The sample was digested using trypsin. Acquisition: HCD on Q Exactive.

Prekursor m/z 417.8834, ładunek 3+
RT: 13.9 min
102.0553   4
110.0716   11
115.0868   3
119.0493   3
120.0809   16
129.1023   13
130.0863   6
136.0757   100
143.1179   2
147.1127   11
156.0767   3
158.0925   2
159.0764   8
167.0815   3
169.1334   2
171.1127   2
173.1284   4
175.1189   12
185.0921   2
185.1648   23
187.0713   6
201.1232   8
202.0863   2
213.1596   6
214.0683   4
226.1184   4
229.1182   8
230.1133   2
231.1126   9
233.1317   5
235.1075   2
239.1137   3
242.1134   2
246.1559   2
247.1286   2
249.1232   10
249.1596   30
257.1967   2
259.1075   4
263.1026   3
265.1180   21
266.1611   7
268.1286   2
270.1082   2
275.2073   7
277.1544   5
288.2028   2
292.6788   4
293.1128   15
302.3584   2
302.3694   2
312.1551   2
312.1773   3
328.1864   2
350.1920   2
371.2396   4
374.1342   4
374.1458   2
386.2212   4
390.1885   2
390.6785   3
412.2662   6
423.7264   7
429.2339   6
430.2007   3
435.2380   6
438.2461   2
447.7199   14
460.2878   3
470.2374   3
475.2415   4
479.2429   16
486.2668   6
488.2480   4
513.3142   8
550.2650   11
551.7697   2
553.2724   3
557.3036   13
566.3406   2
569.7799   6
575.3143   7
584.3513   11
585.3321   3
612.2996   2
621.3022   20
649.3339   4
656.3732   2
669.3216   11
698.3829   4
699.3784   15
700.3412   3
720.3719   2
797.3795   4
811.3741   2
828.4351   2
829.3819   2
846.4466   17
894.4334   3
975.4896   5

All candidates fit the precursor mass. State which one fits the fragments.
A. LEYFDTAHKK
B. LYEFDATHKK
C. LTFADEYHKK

Choice B, LYEFDATHKK.

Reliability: firm, 99%
Fragment ions: imm. E (102.0553), imm. H (110.0716), imm. F (120.0809), y1-18 (129.1023), y1-17 (130.0863), imm. Y (136.0757), y1 (147.1127), int DA-28 (159.0764), int DA (187.0713), int FD-28 (235.1075), int TH (239.1137), a2 (249.1596), y2-18 (257.1967), int FD (263.1026), int YE-28 (265.1180), int HK (266.1611), y2 (275.2073), b2 (277.1544), y5^2+ (292.6788), int YE (293.1128), y6^2+ (350.1920), y3 (412.2662), y7^2+ (423.7264), int ATHK (438.2461), y8-18^2+ (479.2429), y8^2+ (488.2480), y4 (513.3142), y5-18 (566.3406), y9^2+ (569.7799), y5 (584.3513), y6 (699.3784), y7-18 (828.4351), y7 (846.4466), y8 (975.4896)